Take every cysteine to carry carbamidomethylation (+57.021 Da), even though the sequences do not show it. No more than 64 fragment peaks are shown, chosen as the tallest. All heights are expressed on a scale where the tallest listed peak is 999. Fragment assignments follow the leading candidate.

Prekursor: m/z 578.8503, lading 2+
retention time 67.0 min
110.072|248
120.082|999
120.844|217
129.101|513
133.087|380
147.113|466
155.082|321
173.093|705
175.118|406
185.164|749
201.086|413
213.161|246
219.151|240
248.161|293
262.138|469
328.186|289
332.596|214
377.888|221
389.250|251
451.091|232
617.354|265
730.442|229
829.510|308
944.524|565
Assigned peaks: 175.118 is y1 +R; 389.250 is y3 +LT; 617.354 is y5 +LD; 730.442 is y6 +L; 829.510 is y7 +V; 944.524 is y8 +D; 213.161 is b2 +VL; 328.186 is b3 +D; 185.164 is a2
Peptide call: VLDVLLDLTR (prob. 99%)
Calculated monoisotopic mass: 1155.6863 Da; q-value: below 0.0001; Protein's organism: Mycobacterium tuberculosis; Observed mass: 1155.686 Da

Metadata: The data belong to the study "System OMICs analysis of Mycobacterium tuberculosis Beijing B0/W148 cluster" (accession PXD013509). Origin (species): Mycobacterium tuberculosis. Conditions of this sample: material: cells; medium: Middlebrook 7H9 with OADC; extract: whole-cell lysate, in-gel trypsin digest. Enzyme used for proteolysis: trypsin. For these measurements the instrument was Q Exactive.